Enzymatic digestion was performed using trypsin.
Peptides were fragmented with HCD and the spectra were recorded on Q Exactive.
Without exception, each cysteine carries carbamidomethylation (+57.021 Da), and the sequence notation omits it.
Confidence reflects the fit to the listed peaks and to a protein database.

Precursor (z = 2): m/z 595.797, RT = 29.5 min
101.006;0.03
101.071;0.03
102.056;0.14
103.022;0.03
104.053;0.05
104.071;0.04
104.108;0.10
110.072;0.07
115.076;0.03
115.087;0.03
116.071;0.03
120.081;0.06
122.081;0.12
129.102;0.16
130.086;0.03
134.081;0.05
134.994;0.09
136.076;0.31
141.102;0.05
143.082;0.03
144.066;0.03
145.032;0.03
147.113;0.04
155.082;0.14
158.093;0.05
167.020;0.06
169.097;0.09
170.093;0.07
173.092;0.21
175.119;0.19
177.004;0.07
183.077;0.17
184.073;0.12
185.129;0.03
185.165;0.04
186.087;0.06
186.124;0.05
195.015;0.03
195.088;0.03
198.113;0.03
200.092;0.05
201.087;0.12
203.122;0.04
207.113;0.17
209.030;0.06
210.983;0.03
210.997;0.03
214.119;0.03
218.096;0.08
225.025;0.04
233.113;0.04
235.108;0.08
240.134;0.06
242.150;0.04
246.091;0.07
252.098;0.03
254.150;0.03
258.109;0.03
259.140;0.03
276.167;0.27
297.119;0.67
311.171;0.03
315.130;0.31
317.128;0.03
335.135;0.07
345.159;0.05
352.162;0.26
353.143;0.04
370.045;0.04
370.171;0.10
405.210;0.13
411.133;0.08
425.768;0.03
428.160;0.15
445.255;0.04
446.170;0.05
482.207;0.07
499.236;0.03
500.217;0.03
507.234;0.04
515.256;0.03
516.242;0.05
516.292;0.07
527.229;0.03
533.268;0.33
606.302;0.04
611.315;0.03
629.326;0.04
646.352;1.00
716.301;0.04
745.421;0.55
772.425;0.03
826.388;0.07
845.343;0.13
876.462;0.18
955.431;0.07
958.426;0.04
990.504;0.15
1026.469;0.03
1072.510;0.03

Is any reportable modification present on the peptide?
No, none to report.

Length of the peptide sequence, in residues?
10 residues.

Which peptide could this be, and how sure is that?
  EANMVLQETR (prob. 99%)

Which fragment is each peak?
y5+ 646.352; b3-H2O+ 297.119; y6+ 745.421; y4+ 533.268; b3+ 315.130; y2+ 276.167; a2+ 173.092; y1+ 175.119; y7+ 876.462; b2-H2O+ 183.077; y8+ 990.504; b4-H2O+ 428.160; a1+ 102.056; y3+ 405.210; b2+ 201.087; int NM-CO 218.096; int NM 246.091; int AN 186.087; int NMV 345.159; y4-NH3+ 516.242; b4+ 446.170; y1-NH3+ 158.093; imm M 104.053; int LQ 242.150; y5-NH3+ 629.326; imm Q 101.071; int QE 258.109; y4-H2O+ 515.256; y2-NH3+ 259.140; int ANM 317.128; b5-H2O+ 527.229

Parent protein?
EF-hand domain-containing protein (BOX15_Mlig019152g1, A0A267GYJ0), residues 603 to 612 (not unique: other genes encoding it, 5).